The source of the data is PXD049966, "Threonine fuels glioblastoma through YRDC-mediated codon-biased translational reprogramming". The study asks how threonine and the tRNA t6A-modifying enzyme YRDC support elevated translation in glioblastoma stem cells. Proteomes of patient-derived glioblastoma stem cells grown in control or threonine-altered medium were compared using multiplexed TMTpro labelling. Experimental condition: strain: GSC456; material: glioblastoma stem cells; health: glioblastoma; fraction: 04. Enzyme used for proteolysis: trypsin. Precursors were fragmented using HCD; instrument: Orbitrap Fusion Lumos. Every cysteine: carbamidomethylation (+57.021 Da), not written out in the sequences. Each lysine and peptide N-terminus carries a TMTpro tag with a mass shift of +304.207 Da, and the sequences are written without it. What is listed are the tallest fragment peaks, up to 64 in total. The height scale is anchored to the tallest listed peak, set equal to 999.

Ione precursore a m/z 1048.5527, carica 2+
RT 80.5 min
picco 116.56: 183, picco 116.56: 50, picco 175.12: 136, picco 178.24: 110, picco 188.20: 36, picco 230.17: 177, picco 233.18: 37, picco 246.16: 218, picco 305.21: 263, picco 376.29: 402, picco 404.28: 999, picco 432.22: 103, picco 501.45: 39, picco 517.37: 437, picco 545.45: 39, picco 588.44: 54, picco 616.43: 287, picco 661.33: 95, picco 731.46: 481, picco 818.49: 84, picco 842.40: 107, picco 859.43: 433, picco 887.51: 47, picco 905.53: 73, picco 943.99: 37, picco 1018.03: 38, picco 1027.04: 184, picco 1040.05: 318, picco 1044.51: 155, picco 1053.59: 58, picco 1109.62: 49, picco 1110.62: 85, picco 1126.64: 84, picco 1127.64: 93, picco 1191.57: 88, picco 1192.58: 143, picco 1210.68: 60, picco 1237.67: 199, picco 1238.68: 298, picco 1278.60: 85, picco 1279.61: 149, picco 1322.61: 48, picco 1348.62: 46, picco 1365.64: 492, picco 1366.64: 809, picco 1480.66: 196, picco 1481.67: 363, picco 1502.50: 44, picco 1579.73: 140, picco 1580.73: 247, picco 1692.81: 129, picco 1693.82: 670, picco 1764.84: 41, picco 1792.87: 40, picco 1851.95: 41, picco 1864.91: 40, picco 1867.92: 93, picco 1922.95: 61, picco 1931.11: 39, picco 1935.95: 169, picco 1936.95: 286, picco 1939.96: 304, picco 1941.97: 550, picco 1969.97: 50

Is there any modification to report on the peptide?
No, nothing to report.

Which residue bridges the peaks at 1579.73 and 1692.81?
With a residue mass of 113.08, leucine or isoleucine (L/I) matches the gap of 113.08.

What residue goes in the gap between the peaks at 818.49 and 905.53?
Delta = 87.04; match: serine (S) (residue mass 87.03).

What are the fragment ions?
y1 +R at 175.12, y2 +A at 246.16, y4 +GE at 432.22, y6 +TQ at 661.33, y8 +PT at 859.43, y10 +GQ at 1044.51, y11 +F at 1191.57, y12 +S at 1278.60, y13 +S at 1365.64, y14 +D at 1480.66, y15 +V at 1579.73, y16 +L at 1692.81, b1 +V at 404.28, b2 +L at 517.37, b3 +V at 616.43, b4 +D at 731.46, b5 +S at 818.49, b6 +S at 905.53, b8 +FG at 1109.62, b9 +Q at 1237.67, y8-NH3 at 842.40, y13-NH3 at 1348.62, b6-H2O at 887.51, a1 at 376.29, a3 at 588.44, whole tag at 305.21, b9 M+1 at 1238.68, y13 M+1 at 1366.64, y15 M+1 at 1580.73

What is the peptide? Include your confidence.
VLVDSSFGQPTTQGEAR (near certain)

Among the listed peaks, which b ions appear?
b1, b2, b3, b4, b5, b6, b8 and b9.

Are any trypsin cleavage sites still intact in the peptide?
None present.

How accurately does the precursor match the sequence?
With a calculated m/z of 1048.5508, the error comes to +1.8 ppm.